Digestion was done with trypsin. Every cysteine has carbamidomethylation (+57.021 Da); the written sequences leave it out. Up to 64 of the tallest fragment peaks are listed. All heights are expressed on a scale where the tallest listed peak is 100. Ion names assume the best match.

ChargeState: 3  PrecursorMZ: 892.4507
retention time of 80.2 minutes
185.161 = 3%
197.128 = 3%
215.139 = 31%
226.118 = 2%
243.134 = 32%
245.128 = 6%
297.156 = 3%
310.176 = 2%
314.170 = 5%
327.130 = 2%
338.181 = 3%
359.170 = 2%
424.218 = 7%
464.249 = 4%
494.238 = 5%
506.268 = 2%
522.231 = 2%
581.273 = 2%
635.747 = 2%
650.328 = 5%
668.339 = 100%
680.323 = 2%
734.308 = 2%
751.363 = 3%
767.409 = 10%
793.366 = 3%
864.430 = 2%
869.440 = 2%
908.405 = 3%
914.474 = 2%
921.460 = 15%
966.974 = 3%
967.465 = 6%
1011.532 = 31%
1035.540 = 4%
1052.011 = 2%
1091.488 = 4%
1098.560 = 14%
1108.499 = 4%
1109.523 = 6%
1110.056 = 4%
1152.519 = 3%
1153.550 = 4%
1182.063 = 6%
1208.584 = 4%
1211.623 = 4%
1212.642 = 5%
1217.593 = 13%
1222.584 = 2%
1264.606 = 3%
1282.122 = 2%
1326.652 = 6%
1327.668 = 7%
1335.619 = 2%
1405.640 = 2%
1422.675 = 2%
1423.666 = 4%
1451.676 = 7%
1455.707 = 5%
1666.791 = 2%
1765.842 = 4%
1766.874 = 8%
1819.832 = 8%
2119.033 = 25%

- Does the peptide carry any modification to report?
  None to report.

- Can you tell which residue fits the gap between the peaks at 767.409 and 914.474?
  gap=147.065; residue=phenylalanine (F); residue mass=147.068

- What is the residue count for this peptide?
  Its length is 24 residues.

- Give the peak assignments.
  {"int. VP": 197.13, "a2+": 215.14, "b2+": 243.13, "int. PF": 245.13, "y2+": 310.18, "b3+": 314.17, "int. PFGG": 359.17, "y4+": 424.22, "int. HQDL": 494.24, "y9++": 506.27, "int. PFGGY": 522.23, "y6+": 668.34, "y7+": 767.41, "y8+": 914.47, "y17++": 966.97, "y9+": 1011.53, "y10+": 1098.56, "y22-NH3++": 1208.58, "y18+": 2119.03}

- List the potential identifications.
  {"LEAGSVWINNHQDLSPFVPFGGYK": "firm"}